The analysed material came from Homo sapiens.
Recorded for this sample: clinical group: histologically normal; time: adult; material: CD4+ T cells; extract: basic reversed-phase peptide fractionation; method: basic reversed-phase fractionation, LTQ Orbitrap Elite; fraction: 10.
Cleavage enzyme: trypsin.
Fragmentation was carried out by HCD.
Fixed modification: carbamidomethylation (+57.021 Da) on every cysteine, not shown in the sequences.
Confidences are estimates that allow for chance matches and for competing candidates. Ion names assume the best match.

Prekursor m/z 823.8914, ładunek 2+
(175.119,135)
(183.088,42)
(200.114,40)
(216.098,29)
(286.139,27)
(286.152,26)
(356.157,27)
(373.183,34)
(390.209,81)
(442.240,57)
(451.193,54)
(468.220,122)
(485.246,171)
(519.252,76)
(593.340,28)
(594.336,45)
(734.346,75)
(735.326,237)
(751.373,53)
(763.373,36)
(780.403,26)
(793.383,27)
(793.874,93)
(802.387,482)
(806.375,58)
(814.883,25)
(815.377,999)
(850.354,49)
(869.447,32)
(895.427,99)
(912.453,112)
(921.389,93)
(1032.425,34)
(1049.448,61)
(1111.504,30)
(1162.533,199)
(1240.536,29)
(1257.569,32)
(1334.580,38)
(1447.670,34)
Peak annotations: 175.12 [y1] | 390.21 [y3] | 519.25 [y4] | 735.33 [y6] | 850.35 [y7] | 921.39 [y8] | 1049.45 [y9] | 1162.53 [y10] | 1334.58 [y12] | 1447.67 [y13] | 200.11 [b1] | 485.25 [b4] | 912.45 [b8] | 1257.57 [b11] | 286.15 [y2-17] | 373.18 [y3-17] | 1032.43 [y9-17] | 468.22 [b4-17] | 780.40 [b7-17] | 895.43 [b8-17] | 1111.50 [b10-17] | 1240.54 [b11-17] | 814.88 [prec-18(2+)] | 815.38 [prec-17(2+)] | 216.10 [internal SQ] | 286.14 [internal LGD]
Hits: {"[+43.0058]-RLGDLQADSEESQR": 0.99}
PTMs: carbamylation on the N-terminus
Monoisotopic mass: 1645.7656 Da
Precursor error: +1.6 ppm
Matched intensity: 72%
Protein: Unconventional myosin-XVIIIa (MYO18A, Q92614)
Measured neutral mass: 1645.768 Da
Residues whose order the peaks leave open: G3-D4, S9-E10, S12-Q13